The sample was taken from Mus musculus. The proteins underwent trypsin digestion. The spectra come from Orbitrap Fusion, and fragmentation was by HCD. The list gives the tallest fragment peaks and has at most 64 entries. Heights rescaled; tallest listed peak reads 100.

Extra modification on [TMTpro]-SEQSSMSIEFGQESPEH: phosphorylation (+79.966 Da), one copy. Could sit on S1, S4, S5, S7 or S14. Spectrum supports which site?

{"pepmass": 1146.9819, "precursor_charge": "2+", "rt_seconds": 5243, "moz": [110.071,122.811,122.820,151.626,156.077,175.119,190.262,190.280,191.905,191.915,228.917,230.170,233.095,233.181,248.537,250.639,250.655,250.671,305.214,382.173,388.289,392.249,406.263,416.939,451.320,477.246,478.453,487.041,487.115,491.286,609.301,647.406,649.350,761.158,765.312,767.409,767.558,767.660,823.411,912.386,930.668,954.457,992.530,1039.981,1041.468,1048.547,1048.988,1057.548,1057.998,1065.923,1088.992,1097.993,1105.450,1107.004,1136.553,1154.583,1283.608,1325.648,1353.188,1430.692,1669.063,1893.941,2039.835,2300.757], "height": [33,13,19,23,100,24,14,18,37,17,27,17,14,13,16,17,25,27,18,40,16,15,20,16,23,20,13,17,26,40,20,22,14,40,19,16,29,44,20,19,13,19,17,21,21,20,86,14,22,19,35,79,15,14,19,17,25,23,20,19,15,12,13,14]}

With the modification at S14, the peptide reads [TMTpro]-SEQSSMSIEFGQES[Phospho]PEH. b7 at 1041.468, b9 at 1283.608 and b10 at 1430.692: consistent with S14, not with S7. When tested against b5 at 823.411, b7 at 1041.468 and b9 at 1283.608, the placement at S14 holds and the placement at S5 does not. What is seen for b5 at 823.411, b7 at 1041.468 and b9 at 1283.608 fits S14 and does not fit S4.

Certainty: secure, 99%
Ion assignments: {"156.077": "y1", "382.173": "y3", "392.249": "b1", "649.350": "b3", "823.411": "b5", "954.457": "b6", "1041.468": "b7", "1154.583": "b8", "1283.608": "b9", "1430.692": "b10", "765.312": "y7-98", "912.386": "y8-98", "1136.553": "b8-18", "1097.993": "precursor-98^2", "110.071": "imm(H)", "305.214": "cleaved tag"}